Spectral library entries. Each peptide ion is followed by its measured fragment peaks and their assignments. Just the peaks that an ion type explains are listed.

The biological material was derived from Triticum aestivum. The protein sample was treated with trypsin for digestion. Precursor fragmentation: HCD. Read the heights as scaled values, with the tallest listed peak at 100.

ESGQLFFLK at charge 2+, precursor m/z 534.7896
120.08 100 imm(F)
129.10 51 y1-H2O
130.09 40 y1-NH3
145.06 7 internal SG
147.11 84 y1
186.09 42 internal GQ
189.09 25 a2
199.07 23 b2-H2O
217.08 8 b2
233.17 31 internal LF-CO
260.20 49 y2
261.16 31 internal LF
267.15 12 internal FF-CO
273.12 42 internal SGQ
295.14 23 internal FF
299.17 6 internal GQL
384.15 30 b4-H2O
407.27 40 y3
497.24 18 b5-H2O
554.33 47 y4
667.42 37 y5
778.45 14 y6-NH3
795.48 6 y6
852.49 14 y7
939.53 7 y8
P(correct): 0.99

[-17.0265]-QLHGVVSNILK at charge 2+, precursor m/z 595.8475
110.07 100 imm(H)
129.10 48 y1-H2O
130.09 45 y1-NH3
147.11 75 y1
260.20 39 y2
315.17 11 internal SNI
334.19 27 a3
362.18 50 b3
419.20 50 b4
483.79 34 y9 2+
490.28 32 a5
518.27 53 b5
574.36 40 y5
617.34 50 b6
673.43 24 y6
686.36 17 b7-H2O
704.37 10 b7
790.42 7 a8
818.42 82 b8
829.52 48 y8
903.51 11 a9
931.50 49 b9
P(correct): 0.99